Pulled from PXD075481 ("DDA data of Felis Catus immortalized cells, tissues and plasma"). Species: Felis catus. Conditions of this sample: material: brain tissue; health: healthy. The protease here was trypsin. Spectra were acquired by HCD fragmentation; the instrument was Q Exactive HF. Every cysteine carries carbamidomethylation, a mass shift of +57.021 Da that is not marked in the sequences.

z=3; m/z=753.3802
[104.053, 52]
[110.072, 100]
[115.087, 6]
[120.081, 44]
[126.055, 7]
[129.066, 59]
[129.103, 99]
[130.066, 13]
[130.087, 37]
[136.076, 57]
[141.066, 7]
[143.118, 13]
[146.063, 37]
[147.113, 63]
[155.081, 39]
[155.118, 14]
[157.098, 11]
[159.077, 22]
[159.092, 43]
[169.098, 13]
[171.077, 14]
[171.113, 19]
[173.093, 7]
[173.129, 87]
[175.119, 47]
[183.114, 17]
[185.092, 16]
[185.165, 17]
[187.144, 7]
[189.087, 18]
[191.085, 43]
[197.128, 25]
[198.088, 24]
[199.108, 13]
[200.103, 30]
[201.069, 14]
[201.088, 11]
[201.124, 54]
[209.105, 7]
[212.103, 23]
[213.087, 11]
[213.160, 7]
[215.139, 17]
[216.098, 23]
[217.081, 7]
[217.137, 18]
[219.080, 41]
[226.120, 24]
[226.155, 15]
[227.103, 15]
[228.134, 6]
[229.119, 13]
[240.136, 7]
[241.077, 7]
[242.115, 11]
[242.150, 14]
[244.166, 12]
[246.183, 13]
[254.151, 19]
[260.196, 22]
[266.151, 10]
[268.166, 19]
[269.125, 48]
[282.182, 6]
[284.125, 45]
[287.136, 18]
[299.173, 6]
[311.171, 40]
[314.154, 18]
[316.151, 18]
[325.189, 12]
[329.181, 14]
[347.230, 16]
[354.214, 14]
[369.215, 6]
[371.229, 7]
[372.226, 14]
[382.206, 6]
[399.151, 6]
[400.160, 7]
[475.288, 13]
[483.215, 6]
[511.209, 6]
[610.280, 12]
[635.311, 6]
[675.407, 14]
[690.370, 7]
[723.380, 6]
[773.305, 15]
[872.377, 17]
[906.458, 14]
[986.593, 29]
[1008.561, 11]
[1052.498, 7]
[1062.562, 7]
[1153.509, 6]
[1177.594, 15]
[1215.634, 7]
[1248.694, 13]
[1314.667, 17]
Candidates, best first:
1. MSLDPADLTHDTTGLTAEELK [0.90]
Calculated monoisotopic mass: 2257.0784 Da
Matched peaks: 110.072 immonium H, 129.103 y1-18, 147.113 y1, 104.053 immonium M, 284.125 internal-DPA, 191.085 a2, 219.080 b2, 130.087 y1-17, 260.196 y2, 314.154 b3-18, 316.151 internal-SLD, 1314.667 y12, 1177.594 y11, 906.458 y17(2+), 201.069 b2-18, 690.370 y6, 371.229 y3-18, 1062.562 y10, 399.151 internal-DPAD